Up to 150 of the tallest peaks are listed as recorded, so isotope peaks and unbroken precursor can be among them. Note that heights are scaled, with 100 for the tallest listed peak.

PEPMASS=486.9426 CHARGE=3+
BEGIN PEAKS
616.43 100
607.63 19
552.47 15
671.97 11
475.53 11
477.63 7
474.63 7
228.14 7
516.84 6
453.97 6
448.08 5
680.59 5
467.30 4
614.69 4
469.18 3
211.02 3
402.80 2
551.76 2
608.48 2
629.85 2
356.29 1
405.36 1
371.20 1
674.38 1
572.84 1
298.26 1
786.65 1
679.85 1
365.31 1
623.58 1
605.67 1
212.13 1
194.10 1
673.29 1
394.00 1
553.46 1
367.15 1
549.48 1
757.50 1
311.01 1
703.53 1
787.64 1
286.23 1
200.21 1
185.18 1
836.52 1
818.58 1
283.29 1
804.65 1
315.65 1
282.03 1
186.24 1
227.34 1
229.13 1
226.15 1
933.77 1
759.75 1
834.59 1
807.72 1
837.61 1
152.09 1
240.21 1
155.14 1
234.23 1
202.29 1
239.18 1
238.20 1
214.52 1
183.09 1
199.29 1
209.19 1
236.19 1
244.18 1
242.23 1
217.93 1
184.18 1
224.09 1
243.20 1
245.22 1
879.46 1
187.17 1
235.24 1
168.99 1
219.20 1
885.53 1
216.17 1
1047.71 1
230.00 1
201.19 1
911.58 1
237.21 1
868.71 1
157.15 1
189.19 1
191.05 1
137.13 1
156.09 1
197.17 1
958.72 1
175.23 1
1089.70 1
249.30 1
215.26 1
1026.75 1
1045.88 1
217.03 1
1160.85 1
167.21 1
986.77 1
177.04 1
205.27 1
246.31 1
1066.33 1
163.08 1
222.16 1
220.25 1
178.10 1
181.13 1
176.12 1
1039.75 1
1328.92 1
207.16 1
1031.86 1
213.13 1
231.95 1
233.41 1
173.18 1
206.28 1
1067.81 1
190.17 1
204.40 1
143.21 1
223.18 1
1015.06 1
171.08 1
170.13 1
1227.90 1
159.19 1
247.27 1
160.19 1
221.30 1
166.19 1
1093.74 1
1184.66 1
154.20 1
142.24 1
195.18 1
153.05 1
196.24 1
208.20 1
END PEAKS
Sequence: VQQAVEAAIK(+8)NNR(+10)
Probability: 99%
Alternatives: none
Mods: a heavy SILAC label on K10 and a heavy SILAC label on R13 | Explained intensity: 67% | Bonds covered: 6 of 12 | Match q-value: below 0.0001 | Protein match: Ribonuclease J 1 (rnj1, Q99V09) | Residues the ladder does not order: A7-R13
Peak identities: y11²⁺ (616.43) | y11-H2O²⁺ (607.63) | y10²⁺ (552.47) | b2 (228.14) | y9²⁺ (516.84) | y12³⁺ (453.97) | y12-H2O³⁺ (448.08) | y12²⁺ (680.59) | y8²⁺ (467.30) | b2-NH3 (211.02) | y7²⁺ (402.80)

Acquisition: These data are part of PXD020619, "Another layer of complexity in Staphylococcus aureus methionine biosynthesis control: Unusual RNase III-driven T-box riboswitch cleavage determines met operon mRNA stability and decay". Species: Staphylococcus aureus subsp. aureus str. Newman. Recorded for this sample: strain: Newman; material: cells; medium: chemically defined medium without methionine; treatment: methionine addition after methionine deprivation; dose: 10 mM methionine. Digestion of the proteins employed trypsin. The fragment scans are low resolution (about ±0.5 m/z).